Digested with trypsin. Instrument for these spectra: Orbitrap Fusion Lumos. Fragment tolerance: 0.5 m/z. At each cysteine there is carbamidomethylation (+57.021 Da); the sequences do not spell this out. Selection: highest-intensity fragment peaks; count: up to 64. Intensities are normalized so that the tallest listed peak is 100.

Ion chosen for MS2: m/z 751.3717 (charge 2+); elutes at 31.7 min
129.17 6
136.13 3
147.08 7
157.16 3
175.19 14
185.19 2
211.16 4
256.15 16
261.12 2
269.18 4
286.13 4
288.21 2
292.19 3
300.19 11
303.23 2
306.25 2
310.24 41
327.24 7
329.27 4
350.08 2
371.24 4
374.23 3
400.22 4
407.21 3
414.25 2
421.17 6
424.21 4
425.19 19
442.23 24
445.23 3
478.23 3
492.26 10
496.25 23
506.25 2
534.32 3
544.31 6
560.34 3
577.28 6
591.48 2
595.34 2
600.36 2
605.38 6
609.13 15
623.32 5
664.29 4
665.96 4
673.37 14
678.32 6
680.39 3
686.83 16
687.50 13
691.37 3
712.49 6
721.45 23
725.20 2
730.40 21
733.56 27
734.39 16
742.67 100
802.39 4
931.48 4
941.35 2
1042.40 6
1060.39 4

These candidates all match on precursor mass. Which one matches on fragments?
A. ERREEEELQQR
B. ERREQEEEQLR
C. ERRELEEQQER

Candidate A, ERREEEELQQR. Ion types: b and y; matched: 13 for A, 11 for B and 10 for C.

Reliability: 99%
Matched peaks: [(157.16, "y1-H2O"), (175.19, "y1"), (269.18, "b2-NH3"), (303.23, "y2"), (424.21, "b3-H2O"), (425.19, "b3-NH3"), (442.23, "b3"), (544.31, "y4"), (609.13, "y9 2+"), (673.37, "y5"), (686.83, "y10 2+"), (742.67, "parent-H2O 2+"), (802.39, "y6"), (931.48, "y7"), (941.35, "b7-NH3"), (1042.40, "y8-H2O"), (1060.39, "y8")]